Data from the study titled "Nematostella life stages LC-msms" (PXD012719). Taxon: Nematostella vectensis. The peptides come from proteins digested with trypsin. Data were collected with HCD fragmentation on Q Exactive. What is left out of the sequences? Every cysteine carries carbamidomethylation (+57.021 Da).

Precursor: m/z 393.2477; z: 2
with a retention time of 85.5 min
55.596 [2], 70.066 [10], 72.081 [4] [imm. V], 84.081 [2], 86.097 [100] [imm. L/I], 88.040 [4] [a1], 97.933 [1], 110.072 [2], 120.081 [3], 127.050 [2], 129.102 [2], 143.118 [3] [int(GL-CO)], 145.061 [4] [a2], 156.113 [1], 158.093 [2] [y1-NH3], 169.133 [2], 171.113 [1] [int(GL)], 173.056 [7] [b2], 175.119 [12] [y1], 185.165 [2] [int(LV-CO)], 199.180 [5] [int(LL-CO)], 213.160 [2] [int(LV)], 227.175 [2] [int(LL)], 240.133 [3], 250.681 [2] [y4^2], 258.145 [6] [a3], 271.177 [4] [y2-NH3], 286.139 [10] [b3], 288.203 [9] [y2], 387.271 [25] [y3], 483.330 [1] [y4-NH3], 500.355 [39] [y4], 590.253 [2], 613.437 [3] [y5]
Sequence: DGLLVLR [confident, 99%]
PTMs: none | Theoretical neutral mass: 784.4807 Da | Precursor mass error: +0.2 ppm | Matched intensity: 88% | Bonds covered: 5 of 6 | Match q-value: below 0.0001 | Protein match: 5'-nucleotidase (NEMVEDRAFT_v1g243427, A7S7S9) | Species: Nematostella vectensis | Order not fixed by the main ion series: D1-G2